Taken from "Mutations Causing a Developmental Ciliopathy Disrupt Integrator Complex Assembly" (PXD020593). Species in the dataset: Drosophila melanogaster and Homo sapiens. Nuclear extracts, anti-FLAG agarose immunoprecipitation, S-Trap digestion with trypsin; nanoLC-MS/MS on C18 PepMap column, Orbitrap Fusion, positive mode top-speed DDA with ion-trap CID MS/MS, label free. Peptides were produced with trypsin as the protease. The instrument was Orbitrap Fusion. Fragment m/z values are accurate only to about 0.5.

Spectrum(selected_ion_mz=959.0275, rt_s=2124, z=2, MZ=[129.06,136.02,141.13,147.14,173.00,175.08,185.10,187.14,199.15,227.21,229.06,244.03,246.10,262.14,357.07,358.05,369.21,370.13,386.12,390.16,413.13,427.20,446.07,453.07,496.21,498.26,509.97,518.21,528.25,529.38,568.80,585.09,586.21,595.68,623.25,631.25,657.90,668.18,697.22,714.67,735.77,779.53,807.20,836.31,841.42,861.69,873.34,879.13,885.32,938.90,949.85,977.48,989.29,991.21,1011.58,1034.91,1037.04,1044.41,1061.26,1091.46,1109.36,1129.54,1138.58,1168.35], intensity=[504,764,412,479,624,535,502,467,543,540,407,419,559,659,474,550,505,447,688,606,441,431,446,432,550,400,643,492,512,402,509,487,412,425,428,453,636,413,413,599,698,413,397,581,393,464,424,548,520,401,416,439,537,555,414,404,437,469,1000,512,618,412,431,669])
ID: LLTTVIANMETVLQQSR - secure
Molecular formula: C82H145N23O27S
Mass error: +0.2 ppm
Matched intensity: 16%
Bond coverage: 8 of 16
From protein: GH22016p (Dmel\CG10949, Q9VIM6)
Protein positions: 368-384
Protein's organism: Drosophila melanogaster
Neutral mass: 1916.040 Da
Peaks accounted for:
| m/z | ion |
|---|---|
| 175.08 | y1 |
| 262.14 | y2 |
| 390.16 | y3 |
| 518.21 | y4 |
| 631.25 | y5 |
| 1091.46 | y9 |
| 227.21 | b2 |
| 528.25 | b5 |
| 199.15 | a2 |
| 949.85 | prec-H2O^2 |